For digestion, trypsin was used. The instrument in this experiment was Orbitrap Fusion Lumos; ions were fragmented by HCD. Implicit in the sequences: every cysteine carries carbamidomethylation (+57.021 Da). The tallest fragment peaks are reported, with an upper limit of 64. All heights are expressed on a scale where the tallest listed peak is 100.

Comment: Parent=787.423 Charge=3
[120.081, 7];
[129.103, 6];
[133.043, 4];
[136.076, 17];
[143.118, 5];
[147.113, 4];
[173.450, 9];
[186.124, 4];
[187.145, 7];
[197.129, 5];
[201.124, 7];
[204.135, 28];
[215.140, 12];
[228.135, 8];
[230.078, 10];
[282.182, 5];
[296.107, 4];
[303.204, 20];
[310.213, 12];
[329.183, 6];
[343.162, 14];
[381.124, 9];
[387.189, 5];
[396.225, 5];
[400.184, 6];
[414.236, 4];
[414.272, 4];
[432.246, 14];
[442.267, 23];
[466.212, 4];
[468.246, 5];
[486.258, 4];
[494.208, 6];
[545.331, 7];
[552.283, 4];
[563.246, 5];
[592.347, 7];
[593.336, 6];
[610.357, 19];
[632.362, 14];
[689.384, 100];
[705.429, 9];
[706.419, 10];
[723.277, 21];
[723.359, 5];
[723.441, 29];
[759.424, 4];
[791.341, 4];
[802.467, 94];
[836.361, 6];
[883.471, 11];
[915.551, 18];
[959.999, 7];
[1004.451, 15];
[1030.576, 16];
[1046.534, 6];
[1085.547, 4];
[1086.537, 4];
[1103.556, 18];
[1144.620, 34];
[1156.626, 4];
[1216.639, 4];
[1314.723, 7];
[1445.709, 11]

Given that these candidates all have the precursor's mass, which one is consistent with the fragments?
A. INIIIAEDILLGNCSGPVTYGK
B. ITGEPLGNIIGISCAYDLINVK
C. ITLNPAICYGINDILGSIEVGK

ITLNPAICYGINDILGSIEVGK, candidate C.

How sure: 0.99
Fragment annotation: y1-H2O+ at 129.103 | imm C(cam) at 133.043 | imm Y at 136.076 | y1+ at 147.113 | y2-H2O+ at 186.124 | a2+ at 187.145 | b2-H2O+ at 197.129 | SI internal at 201.124 | y2+ at 204.135 | b2+ at 215.140 | LN internal at 228.135 | ND internal at 230.078 | PAI internal at 282.182 | y3+ at 303.204 | b3-H2O+ at 310.213 | TLN internal at 329.183 | IND internal at 343.162 | CYG internal at 381.124 | GSIE internal at 387.189 | LNPA internal at 396.225 | GIND internal at 400.184 | y4-H2O+ at 414.236 | a4+ at 414.272 | y4+ at 432.246 | b4+ at 442.267 | ICYG internal at 494.208 | y5+ at 545.331 | b6-H2O+ at 592.347 | b6-NH3+ at 593.336 | b6+ at 610.357 | y6+ at 632.362 | y7+ at 689.384 | b7-H2O+ at 705.429 | b7-NH3+ at 706.419 | b7+ at 723.441 | y8+ at 802.467 | b8+ at 883.471 | y9+ at 915.551 | y18++ at 959.999 | y10+ at 1030.576 | b9+ at 1046.534 | b10-H2O+ at 1085.547 | b10-NH3+ at 1086.537 | b10+ at 1103.556 | y11+ at 1144.620 | b11+ at 1216.639 | y13+ at 1314.723 | b13+ at 1445.709